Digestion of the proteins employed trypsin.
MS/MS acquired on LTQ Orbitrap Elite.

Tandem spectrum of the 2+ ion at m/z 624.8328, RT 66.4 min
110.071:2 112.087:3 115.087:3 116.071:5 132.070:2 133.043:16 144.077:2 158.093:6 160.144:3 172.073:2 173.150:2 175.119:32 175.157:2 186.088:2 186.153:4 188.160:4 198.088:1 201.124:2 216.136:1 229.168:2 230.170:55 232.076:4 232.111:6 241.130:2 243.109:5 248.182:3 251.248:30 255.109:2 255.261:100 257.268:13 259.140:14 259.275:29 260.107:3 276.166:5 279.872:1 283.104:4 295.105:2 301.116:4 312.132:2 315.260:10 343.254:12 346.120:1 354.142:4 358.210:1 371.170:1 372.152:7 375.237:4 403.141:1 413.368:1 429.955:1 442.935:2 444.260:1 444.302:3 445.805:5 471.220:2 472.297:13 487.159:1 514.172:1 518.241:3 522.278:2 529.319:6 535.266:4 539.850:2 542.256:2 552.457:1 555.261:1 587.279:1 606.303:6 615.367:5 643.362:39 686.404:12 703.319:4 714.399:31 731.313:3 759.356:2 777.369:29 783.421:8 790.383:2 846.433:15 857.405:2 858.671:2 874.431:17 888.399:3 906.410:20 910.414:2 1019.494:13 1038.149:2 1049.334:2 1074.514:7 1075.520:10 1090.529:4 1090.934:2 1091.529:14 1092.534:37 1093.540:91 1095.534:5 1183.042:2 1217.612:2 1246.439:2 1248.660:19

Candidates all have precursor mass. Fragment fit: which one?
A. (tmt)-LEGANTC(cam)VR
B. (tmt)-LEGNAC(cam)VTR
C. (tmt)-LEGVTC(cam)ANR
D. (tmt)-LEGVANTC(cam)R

B, i.e. (tmt)-LEGNAC(cam)VTR. Matching the b and y ions to the spectrum gives 8 for A, 13 for B, 6 for C and 6 for D.

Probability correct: 99%
What each peak is: 112.087 [Imm-R-17], 133.043 [Imm-C(cam)], 158.093 [y1-17], 175.119 [y1], 230.170 [cleaved tag], 243.109 [int GNA], 259.140 [y2-17], 276.166 [y2], 283.104 [int EGN-18], 301.116 [int EGN], 315.260 [a1], 343.254 [b1], 346.120 [int NAC(cam)], 358.210 [y3-17], 372.152 [int EGNA], 375.237 [y3], 403.141 [int GNAC(cam)], 444.302 [a2], 472.297 [b2], 518.241 [y4-17], 529.319 [b3], 535.266 [y4], 606.303 [y5], 615.367 [a4], 643.362 [b4], 686.404 [a5], 703.319 [y6-17], 714.399 [b5], 759.356 [y7-18], 777.369 [y7], 846.433 [a6], 857.405 [b6-17], 874.431 [b6], 888.399 [y8-18], 906.410 [y8], 1248.660 [precursor]